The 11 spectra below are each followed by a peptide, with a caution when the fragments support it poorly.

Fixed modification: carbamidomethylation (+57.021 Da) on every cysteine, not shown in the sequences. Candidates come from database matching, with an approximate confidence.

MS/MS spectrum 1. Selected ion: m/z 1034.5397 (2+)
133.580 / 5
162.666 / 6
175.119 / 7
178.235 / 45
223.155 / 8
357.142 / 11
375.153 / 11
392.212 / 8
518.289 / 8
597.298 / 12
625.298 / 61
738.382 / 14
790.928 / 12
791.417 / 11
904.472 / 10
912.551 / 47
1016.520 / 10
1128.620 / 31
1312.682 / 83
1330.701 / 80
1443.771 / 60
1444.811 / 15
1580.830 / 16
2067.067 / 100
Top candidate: DTTGIHLW[+15.9949]SEPILATLER (confidence 40%)
Assignments: 175.119 = y1 | 357.142 = b4-H2O | 375.153 = b4 | 518.289 = y4 | 597.298 = a6 | 625.298 = b6 | 738.382 = b7 | 790.928 = y13²⁺ | 912.551 = y8 | 1128.620 = y10 | 1312.682 = y11-H2O | 1330.701 = y11 | 1443.771 = y12 | 1580.830 = y13

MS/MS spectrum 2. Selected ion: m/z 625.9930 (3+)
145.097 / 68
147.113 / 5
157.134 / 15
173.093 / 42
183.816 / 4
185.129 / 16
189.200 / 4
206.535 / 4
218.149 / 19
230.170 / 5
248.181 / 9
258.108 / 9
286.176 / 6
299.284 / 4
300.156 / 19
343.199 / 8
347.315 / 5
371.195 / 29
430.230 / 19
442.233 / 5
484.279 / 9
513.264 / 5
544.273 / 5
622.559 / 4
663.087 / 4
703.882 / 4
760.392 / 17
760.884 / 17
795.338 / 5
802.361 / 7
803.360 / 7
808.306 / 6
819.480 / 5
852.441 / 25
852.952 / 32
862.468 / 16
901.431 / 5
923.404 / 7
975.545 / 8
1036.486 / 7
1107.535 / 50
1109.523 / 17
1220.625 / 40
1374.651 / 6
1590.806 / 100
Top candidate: none found

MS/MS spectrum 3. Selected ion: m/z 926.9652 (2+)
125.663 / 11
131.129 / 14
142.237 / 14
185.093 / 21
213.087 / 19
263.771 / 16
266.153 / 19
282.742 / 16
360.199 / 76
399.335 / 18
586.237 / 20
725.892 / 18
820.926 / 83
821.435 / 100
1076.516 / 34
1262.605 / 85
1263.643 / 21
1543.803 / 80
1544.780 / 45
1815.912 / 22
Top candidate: DPPPALSVINCTIN[+0.9840]GQR (confidence 85%)
Intensity explained: 57%
Assignments: 185.093 = a2 | 213.087 = b2 | 360.199 = y3 | 820.926 = y15²⁺ | 821.435 = y15²⁺+i | 1076.516 = y9 | 1543.803 = y14

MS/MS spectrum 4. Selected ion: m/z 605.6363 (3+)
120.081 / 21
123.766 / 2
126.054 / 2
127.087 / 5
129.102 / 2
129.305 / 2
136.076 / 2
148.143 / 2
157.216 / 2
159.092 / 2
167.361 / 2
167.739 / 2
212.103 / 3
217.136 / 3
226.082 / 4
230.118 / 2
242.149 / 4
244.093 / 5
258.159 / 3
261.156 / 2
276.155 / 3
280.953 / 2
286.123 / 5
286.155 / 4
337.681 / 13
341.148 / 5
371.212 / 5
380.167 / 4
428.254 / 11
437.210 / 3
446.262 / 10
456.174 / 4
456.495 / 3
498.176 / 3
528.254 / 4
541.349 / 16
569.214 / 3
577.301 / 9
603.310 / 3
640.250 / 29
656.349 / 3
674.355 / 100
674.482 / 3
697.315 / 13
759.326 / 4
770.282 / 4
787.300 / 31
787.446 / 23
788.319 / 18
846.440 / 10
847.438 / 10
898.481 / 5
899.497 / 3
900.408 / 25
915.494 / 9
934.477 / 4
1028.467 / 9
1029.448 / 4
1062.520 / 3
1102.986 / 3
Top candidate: MNHN[+0.9840]AAFLQLPMGLEK (confidence 50%); alternatively MN[+0.9840]HNAAFLQLPMGLEK (confidence 45%)
Too few site-determining ions to place the modification firmly.
Assignments (first sequence): 120.081 = F immonium | 129.102 = y1-H2O | 242.149 = int LQ | 276.155 = y2 | 286.123 = int PMG | 337.681 = y6²⁺ | 428.254 = y4-H2O | 446.262 = y4 | 498.176 = b4 | 569.214 = b5 | 577.301 = y5 | 640.250 = b6 | 656.349 = y6-H2O | 674.355 = y6 | 787.446 = y7 | 898.481 = y8-NH3 | 900.408 = b8 | 915.494 = y8 | 1028.467 = b9

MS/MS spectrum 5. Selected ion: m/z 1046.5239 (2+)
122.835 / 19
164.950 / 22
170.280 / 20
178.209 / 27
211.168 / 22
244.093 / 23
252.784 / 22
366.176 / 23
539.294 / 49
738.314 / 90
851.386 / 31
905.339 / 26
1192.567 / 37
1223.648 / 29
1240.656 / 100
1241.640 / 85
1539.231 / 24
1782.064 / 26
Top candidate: ENLEHDLPFVLNMPTGHK at M+1 (confidence 60%)
Assignments: 244.093 = b2 | 366.176 = int HDL | 539.294 = y5 | 738.314 = b6 | 851.386 = b7 | 1223.648 = y11-NH3 | 1240.656 = y11

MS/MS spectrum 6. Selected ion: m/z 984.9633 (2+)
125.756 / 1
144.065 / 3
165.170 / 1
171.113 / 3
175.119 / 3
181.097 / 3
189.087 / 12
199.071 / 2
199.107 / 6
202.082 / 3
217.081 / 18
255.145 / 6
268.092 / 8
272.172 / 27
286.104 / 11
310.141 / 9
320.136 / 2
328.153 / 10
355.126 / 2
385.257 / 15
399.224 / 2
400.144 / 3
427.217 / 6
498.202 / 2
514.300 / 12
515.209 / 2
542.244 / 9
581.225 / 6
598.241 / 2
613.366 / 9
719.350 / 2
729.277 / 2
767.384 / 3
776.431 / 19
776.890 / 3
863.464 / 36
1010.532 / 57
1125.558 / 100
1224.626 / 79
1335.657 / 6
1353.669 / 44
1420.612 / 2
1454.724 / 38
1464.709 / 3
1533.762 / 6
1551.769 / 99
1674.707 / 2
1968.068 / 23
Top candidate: DTSNPTEVDFSYVEIPR (confidence 99%)
Intensity explained: 91%
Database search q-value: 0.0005
Termini: one end was not made by the enzyme
Assignments: 171.113 = int PT-CO | 175.119 = y1 | 181.097 = int PT-H2O | 189.087 = a2 | 199.071 = b2-H2O | 199.107 = int PT | 202.082 = int SN | 217.081 = b2 | 255.145 = y2-NH3 | 272.172 = y2 | 286.104 = b3-H2O | 310.141 = int PTE-H2O | 328.153 = int PTE | 385.257 = y3 | 400.144 = b4-H2O | 427.217 = int PTEV | 514.300 = y4 | 515.209 = b5 | 542.244 = int PTEVD | 613.366 = y5 | 719.350 = y12-NH3²⁺ | 767.384 = y13-H2O²⁺ | 776.431 = y6 | 863.464 = y7 | 1010.532 = y8 | 1125.558 = y9 | 1224.626 = y10 | 1335.657 = y11-H2O | 1353.669 = y11 | 1454.724 = y12 | 1533.762 = y13-H2O | 1551.769 = y13

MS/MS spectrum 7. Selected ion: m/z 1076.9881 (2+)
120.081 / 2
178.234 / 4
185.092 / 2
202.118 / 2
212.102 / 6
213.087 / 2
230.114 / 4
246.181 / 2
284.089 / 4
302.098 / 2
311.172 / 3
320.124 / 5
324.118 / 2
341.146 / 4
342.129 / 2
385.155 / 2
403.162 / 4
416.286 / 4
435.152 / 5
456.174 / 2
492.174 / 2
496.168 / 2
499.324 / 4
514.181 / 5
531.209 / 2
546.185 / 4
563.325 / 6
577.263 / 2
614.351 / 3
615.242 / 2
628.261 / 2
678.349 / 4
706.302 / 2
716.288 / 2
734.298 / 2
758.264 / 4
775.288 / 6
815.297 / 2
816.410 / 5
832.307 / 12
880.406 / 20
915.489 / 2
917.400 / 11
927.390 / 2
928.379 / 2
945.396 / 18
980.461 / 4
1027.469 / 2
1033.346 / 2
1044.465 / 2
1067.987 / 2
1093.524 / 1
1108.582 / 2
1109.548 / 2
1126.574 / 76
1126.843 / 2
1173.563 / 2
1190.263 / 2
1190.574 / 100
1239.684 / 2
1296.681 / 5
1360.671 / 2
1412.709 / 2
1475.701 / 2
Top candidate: QTEN[+0.9840]GFDGIPNVSDDM[+15.9949]GIVK (confidence 90%)
Intensity explained: 81%
Assignments: 120.081 = F immonium | 202.118 = a2 | 212.102 = b2-H2O | 213.087 = b2-NH3 | 230.114 = b2 | 246.181 = y2 | 284.089 = int EN[+0.9840]G-H2O | 302.098 = int EN[+0.9840]G | 311.172 = int PNV | 320.124 = int N[+0.9840]GF | 341.146 = b3-H2O | 342.129 = b3-NH3 | 416.286 = y4 | 435.152 = int N[+0.9840]GFD | 456.174 = b4-H2O | 499.324 = y5-CH4SO | 514.181 = b5-NH3 | 531.209 = b5 | 563.325 = y5 | 614.351 = y6-CH4SO | 628.261 = int PNVSDD | 678.349 = y6 | 775.288 = b7-H2O | 816.410 = y8-CH4SO | 832.307 = b8-H2O | 880.406 = y8 | 945.396 = b9-H2O | 1067.987 = p-H2O²⁺ | 1093.524 = y10 | 1126.574 = y11-CH4SO | 1173.563 = y11-NH3 | 1190.574 = y11 | 1296.681 = y13-CH4SO | 1360.671 = y13 | 1475.701 = y14

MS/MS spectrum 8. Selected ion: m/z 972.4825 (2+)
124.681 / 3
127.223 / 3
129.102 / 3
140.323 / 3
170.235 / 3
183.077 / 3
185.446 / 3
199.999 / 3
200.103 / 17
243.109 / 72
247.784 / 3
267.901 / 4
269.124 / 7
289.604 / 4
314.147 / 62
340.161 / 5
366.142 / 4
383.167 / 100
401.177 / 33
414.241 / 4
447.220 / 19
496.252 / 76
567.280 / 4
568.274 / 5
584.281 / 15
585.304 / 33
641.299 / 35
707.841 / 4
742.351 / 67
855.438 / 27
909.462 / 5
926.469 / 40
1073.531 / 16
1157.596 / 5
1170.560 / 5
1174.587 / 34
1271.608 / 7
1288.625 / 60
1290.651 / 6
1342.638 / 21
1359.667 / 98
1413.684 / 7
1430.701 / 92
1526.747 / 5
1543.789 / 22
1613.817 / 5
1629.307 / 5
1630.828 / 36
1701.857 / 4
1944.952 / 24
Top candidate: [+43.0058]-AQASLAANTFAITGHGENK (confidence 80%)
Assignments: 129.102 = y1-H2O | 200.103 = int QA | 243.109 = b2 | 314.147 = b3 | 383.167 = b4-H2O | 401.177 = b4 | 447.220 = y4 | 496.252 = b5-H2O | 567.280 = b6-H2O | 568.274 = b6-NH3 | 584.281 = y5 | 585.304 = b6 | 641.299 = y6 | 742.351 = y7 | 855.438 = y8 | 926.469 = y9 | 1073.531 = y10 | 1174.587 = y11 | 1271.608 = y12-NH3 | 1288.625 = y12 | 1342.638 = y13-NH3 | 1359.667 = y13 | 1413.684 = y14-NH3 | 1430.701 = y14 | 1526.747 = y15-NH3 | 1543.789 = y15 | 1613.817 = y16-NH3 | 1630.828 = y16 | 1701.857 = y17

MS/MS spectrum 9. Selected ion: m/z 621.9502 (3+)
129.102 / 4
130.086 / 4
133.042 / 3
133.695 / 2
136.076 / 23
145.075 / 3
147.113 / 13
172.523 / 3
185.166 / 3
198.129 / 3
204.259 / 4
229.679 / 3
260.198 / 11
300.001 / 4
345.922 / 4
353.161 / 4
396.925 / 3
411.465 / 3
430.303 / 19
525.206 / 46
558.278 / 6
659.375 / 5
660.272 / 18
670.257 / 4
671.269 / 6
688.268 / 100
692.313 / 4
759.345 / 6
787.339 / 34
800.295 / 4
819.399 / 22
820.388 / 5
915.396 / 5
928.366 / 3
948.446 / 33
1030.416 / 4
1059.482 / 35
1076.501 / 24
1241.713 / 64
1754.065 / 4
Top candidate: HSQGDYVQECNN[+0.9840]GLIK at M+1 (confidence 85%); alternatively HSQGDYVQECN[+0.9840]NGLIK at M+1 (confidence 5%)
Intensity explained: 76%
Assignments (first sequence): 129.102 = y1-H2O | 130.086 = y1-NH3 | 133.042 = C(cam) immonium | 136.076 = Y immonium | 147.113 = y1 | 260.198 = y2 | 353.161 = b3 | 430.303 = y4 | 525.206 = b5 | 659.375 = y6 | 660.272 = a6 | 670.257 = b6-H2O | 688.268 = b6 | 759.345 = a7 | 787.339 = b7 | 819.399 = y7 | 915.396 = b8 | 948.446 = y8 | 1059.482 = y9-NH3 | 1076.501 = y9

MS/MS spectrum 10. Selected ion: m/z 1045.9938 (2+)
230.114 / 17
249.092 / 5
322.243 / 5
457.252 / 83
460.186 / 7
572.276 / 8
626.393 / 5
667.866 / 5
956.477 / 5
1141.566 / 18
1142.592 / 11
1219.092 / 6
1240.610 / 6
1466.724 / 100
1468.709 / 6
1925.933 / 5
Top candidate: TQM[+15.9949]TFPEVGQAALEN[+0.9840]GPQR (confidence 90%)
Intensity explained: 87%
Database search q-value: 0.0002
Assignments: 230.114 = b2 | 249.092 = int M[+15.9949]T | 457.252 = y4 | 460.186 = b4-H2O | 572.276 = y5 | 956.477 = y9 | 1141.566 = y11 | 1240.610 = y12 | 1466.724 = y14 | 1925.933 = y18-CH4SO

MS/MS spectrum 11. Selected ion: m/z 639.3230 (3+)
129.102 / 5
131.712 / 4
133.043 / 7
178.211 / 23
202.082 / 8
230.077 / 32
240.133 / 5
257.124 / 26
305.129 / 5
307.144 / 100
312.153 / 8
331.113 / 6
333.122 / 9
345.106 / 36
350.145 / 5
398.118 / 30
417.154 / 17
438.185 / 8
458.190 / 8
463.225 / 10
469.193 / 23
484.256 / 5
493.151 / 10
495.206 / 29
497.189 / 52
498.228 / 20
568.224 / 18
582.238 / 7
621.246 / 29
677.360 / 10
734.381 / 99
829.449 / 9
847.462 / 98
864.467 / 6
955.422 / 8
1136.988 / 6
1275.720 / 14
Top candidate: NDDIPTANNIIGTLSNSR at M+1 (confidence 90%)
Intensity explained: 43%
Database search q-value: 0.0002
Assignments: 202.082 = a2 | 230.077 = b2 | 345.106 = b3 | 458.190 = b4 | 463.225 = y4 | 498.228 = int PTANN | 677.360 = y6 | 734.381 = y7 | 829.449 = y8-H2O | 847.462 = y8 | 955.422 = b9

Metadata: Species listed for the study: Spodoptera frugiperda and Trichoplusia ni. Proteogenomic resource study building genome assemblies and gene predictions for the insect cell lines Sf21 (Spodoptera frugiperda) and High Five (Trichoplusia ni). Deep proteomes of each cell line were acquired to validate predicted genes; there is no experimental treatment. Digested with trypsin. Charge deconvolution was applied to those fragments whose charge was readable.